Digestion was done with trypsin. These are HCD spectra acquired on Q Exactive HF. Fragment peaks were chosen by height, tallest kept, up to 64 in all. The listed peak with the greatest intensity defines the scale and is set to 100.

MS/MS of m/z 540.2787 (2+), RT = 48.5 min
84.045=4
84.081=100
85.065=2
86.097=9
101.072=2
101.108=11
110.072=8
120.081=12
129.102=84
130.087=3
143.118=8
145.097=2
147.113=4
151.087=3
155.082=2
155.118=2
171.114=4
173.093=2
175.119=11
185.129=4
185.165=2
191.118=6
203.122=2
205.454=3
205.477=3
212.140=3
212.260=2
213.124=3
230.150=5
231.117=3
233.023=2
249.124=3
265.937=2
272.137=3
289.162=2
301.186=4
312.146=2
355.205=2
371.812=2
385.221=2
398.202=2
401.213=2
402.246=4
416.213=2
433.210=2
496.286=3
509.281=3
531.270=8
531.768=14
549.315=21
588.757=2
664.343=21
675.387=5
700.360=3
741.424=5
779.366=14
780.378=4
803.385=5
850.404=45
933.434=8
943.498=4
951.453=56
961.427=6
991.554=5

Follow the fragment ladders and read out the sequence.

The precursor, m/z 540.2787 with charge state 2+, has neutral mass 1078.543 Da.

y-ion ladder, read starting at the C-terminus, from H2O plus a proton (19.018):
y1 175.119: +156.101 = R
y2 289.162: +114.043 = N
y3 402.246: +113.084 = L/I
y4 549.315: +147.069 = F
y5 664.343: +115.028 = D
y6 779.366: +115.023 = D
y7 850.404: +71.038 = A
y8 951.453: +101.049 = T
End of the y ladder to MH+: 128.10 = K

b ladder, read from the N-terminal end, beginning with a proton (1.007):
b2 230.150: +229.143 = tentatively K + T, order unknown
b3 301.186: +71.036 = A
b4 416.213: +115.027 = D

The peptide in the match is KTADDFLNR, at 1078.541 Da by calculation. Telling L from I takes more than these masses.

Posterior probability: 99%
Ion assignments: 84.081 Imm-K-NH3, 951.453 y8+, 850.404 y7+, 549.315 y4+, 664.343 y5+, 779.366 y6+, 531.768 precursor-NH3++, 120.081 Imm-F, 175.119 y1+, 101.108 a1+, 86.097 Imm-L/I, 531.270 precursor-H2O++, 933.434 y8-H2O+, 230.150 b2+, 402.246 y3+, 301.186 b3+, 212.140 b2-H2O+, 213.124 b2-NH3+, 272.137 y2-NH3+, 385.221 y3-NH3+, 289.162 y2+, 173.093 internal TA, 416.213 b4+, 155.082 internal TA-H2O, 398.202 b4-H2O+, 145.097 internal TA-CO